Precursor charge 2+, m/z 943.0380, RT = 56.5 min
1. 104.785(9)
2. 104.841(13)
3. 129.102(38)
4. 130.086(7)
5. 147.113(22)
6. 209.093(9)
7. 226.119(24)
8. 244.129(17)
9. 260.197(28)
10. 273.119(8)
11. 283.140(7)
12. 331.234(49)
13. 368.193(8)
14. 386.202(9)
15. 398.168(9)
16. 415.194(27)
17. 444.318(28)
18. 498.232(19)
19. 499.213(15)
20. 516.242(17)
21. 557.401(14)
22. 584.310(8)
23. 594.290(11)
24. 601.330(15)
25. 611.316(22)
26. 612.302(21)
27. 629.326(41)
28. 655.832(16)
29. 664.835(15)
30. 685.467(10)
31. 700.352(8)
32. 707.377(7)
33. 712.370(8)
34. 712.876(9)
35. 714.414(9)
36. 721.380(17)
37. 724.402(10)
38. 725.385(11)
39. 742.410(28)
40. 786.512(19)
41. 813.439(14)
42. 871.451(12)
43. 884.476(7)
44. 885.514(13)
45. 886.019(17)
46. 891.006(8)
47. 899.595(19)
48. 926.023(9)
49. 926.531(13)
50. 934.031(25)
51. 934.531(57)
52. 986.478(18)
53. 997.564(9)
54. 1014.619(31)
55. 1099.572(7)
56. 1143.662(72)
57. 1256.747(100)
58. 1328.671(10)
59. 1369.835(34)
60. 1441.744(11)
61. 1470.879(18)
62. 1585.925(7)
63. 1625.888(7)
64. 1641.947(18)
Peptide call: DKGNTIIEDLTQLLALK (prob. 99%)
Elemental formula: C83H145N21O28
Calculated monoisotopic mass: 1884.0568 Da
Share of listed intensity explained: 90%
Bonds covered: 15 of 16
Source protein: Thioredoxin family protein (Celly_0898, F0RDI2)
Annotated peaks: y1 at 147.113; y2 at 260.197; y3 at 331.234; y4 at 444.318; y5 at 557.401; y6 at 685.467; y7 at 786.512; y8 at 899.595; y9 at 1014.619; y10 at 1143.662; y11 at 1256.747; y12 at 1369.835; y13 at 1470.879; y15 at 1641.947; y16²⁺ at 885.514; b2 at 244.129; b4 at 415.194; b5 at 516.242; b6 at 629.326; b7 at 742.410; b8 at 871.451; b9 at 986.478; b10 at 1099.572; b12 at 1328.671; b12²⁺ at 664.835; b13 at 1441.744; b13²⁺ at 721.380; b15 at 1625.888; b15²⁺ at 813.439; y1-H2O at 129.102; y1-NH3 at 130.086; b2-H2O at 226.119; b3-H2O at 283.140; b4-NH3 at 398.168; b5-H2O at 498.232; b5-NH3 at 499.213; b6-H2O at 611.316; b6-NH3 at 612.302; b7-H2O at 724.402; b7-NH3 at 725.385; b12-H2O²⁺ at 655.832; b13-H2O²⁺ at 712.370; a6 at 601.330; a7 at 714.414; parent-H2O²⁺ at 934.031; parent-NH3²⁺ at 934.531; int. GNT at 273.119; int. GNTI at 386.202; b13-H2O²⁺ M+1 at 712.876; y16²⁺ M+1 at 886.019

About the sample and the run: The study covers Cellulophaga lytica and Pseudosulfitobacter pseudonitzschiae. Sample details: material: cells from agar colonies; medium: RMAR agar (1.2% agar). The proteins were cleaved with trypsin. Instrument = Orbitrap Exploris 480; fragmentation = HCD.